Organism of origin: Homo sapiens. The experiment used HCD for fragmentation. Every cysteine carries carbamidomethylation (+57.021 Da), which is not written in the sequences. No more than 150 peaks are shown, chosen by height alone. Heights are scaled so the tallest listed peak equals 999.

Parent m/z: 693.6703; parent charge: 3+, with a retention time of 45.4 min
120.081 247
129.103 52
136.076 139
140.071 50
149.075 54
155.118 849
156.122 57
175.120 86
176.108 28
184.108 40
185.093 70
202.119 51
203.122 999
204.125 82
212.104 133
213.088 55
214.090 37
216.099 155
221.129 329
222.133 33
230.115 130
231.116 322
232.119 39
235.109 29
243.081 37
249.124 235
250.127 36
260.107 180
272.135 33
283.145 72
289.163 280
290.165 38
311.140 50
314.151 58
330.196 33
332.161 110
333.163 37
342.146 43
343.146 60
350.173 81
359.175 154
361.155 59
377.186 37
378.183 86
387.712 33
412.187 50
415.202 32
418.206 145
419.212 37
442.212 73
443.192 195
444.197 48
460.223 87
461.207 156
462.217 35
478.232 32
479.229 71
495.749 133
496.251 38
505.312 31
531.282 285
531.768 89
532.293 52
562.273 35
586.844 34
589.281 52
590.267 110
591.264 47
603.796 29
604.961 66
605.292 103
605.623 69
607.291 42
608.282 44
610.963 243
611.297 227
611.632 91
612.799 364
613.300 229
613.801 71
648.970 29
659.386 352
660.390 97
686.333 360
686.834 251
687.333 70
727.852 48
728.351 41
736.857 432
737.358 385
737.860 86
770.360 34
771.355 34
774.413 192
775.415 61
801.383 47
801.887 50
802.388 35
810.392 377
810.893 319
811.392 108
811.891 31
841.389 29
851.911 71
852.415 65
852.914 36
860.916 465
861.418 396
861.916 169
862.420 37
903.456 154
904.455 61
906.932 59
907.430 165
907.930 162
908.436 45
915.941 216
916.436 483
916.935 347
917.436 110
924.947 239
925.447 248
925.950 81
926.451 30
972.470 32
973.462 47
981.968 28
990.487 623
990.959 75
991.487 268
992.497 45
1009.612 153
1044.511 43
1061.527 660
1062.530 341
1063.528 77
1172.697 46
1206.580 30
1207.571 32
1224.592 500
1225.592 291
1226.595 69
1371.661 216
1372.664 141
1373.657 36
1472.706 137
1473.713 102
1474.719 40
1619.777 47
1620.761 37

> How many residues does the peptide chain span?
17 residues.

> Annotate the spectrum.
y1: 175.120
y2: 289.163
y3: 418.206
y5: 659.386
y5++: 330.196
y6: 774.413
y6++: 387.712
y7: 903.456
y8: 990.487
y8++: 495.749
y9: 1061.527
y10: 1224.592
y10++: 612.799
y11: 1371.661
y11++: 686.333
y12: 1472.706
y12++: 736.857
y13: 1619.777
y13++: 810.392
y14++: 860.916
y15++: 924.947
b2: 231.116
b3: 359.175
b4: 460.223
b5: 607.291
y2-NH3: 272.135
y8-H2O: 972.470
y8-NH3: 973.462
y10-H2O: 1206.580
y10-NH3: 1207.571
y10-H2O++: 603.796
y12-H2O++: 727.852
y13-H2O++: 801.383
y14-H2O++: 851.911
y15-H2O++: 915.941
y15-NH3++: 916.436
b3-NH3: 342.146
b4-H2O: 442.212
b5-H2O: 589.281
b5-NH3: 590.267
a2: 203.122
int QT-CO: 202.119
int QT-H2O: 212.104
int TF-CO: 221.129
int QT: 230.115
int YA: 235.109
int TF: 249.124
int MQ: 260.107
int FY-CO: 283.145
int FY: 311.140
int TFT-H2O: 332.161
int MQT-H2O: 343.146
int TFT: 350.173
int MQT: 361.155
int QTF: 377.186
int TFY: 412.187
int QTFT: 478.232
immonium F: 120.081
immonium Y: 136.076
a2 isotope: 204.125
int TF-CO isotope: 222.133
b2 isotope: 232.119
int TF isotope: 250.127
y2 isotope: 290.165
int TFT-H2O isotope: 333.163
y3 isotope: 419.212
y8++ isotope: 496.251
y10++ isotope: 613.300
y10++ 2nd isotope: 613.801
y5 isotope: 660.390
y11++ isotope: 686.834
y11++ 2nd isotope: 687.333
y12-H2O++ isotope: 728.351
y12++ isotope: 737.358
y12++ 2nd isotope: 737.860
y6 isotope: 775.415
y13-H2O++ isotope: 801.887
y13-H2O++ 2nd isotope: 802.388
y13++ isotope: 810.893
y13++ 2nd isotope: 811.392
y13++ 3rd isotope: 811.891
y14-H2O++ isotope: 852.415
y14-H2O++ 2nd isotope: 852.914
y14++ isotope: 861.418
y14++ 2nd isotope: 861.916
y14++ 3rd isotope: 862.420
y7 isotope: 904.455
y15-NH3++ isotope: 916.935
y15-NH3++ 2nd isotope: 917.436
y15++ isotope: 925.447
y15++ 2nd isotope: 925.950
y15++ 3rd isotope: 926.451
y8 isotope: 991.487
y8 2nd isotope: 992.497
y9 isotope: 1062.530
y9 2nd isotope: 1063.528
y10 isotope: 1225.592
y10 2nd isotope: 1226.595
y11 isotope: 1372.664
y11 2nd isotope: 1373.657
y12 isotope: 1473.713
y12 2nd isotope: 1474.719

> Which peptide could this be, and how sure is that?
VMQTFTFYASEDKLENR - confident